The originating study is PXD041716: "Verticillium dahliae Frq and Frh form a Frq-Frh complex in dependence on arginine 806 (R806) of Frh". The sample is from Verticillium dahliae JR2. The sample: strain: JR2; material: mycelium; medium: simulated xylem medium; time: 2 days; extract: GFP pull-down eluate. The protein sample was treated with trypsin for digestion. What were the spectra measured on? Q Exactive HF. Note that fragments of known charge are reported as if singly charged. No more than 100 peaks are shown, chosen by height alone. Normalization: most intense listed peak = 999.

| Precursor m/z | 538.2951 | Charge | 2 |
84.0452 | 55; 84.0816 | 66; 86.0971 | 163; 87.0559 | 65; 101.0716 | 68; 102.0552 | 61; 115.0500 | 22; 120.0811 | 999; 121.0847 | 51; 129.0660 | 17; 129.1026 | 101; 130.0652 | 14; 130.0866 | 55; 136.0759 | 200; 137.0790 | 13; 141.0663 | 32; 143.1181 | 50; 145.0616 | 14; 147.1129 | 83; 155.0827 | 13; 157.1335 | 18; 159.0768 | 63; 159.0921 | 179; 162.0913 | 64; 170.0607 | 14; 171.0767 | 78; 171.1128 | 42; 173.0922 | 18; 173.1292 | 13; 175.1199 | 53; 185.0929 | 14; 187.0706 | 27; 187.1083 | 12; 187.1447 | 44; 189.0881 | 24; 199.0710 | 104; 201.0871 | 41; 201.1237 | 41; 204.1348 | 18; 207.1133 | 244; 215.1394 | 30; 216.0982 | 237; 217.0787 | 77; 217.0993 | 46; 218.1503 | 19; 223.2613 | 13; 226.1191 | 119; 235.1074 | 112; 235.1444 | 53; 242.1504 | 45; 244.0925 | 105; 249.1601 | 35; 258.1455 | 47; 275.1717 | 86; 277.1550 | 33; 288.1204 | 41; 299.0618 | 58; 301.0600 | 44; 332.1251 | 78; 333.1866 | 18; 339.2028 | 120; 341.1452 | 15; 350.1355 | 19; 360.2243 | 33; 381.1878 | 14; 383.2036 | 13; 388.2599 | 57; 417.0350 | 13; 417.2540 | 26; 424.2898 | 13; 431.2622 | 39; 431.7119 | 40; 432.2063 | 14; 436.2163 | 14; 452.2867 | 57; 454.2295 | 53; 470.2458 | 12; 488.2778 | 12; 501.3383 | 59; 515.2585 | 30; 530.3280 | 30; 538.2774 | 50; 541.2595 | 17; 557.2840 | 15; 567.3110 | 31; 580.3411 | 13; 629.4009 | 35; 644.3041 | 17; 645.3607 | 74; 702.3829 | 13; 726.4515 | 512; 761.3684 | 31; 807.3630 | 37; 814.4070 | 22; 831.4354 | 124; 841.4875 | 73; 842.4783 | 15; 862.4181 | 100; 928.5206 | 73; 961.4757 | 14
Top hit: FSDPQLIQK (prob. 99%)
Molecular formula: C49H78N12O15
Error: +4.4 ppm
Matched intensity: 53%
Bonds covered: 8 of 8
Precursor neutral mass: 1074.576 Da
Order not fixed by the main ion series: none
Assignments: 84.05 (imm(Q-NH3)), 84.08 (imm(K-NH3)), 86.10 (imm(L/I)), 101.07 (imm(Q)), 120.08 (imm(F)), 121.08 (imm(F) iso1), 129.10 (y1-H2O), 130.09 (y1-NH3), 147.11 (y1), 207.11 (a2), 226.12 (internal-PQ), 235.11 (b2), 242.15 (internal-QL), 258.15 (y2-NH3), 275.17 (y2), 332.13 (b3-H2O), 339.20 (internal-PQL), 341.15 (internal-DPQ), 350.14 (b3), 388.26 (y3), 452.29 (internal-PQLI), 454.23 (internal-DPQL), 501.34 (y4), 629.40 (y5), 726.45 (y6), 841.49 (y7), 928.52 (y8)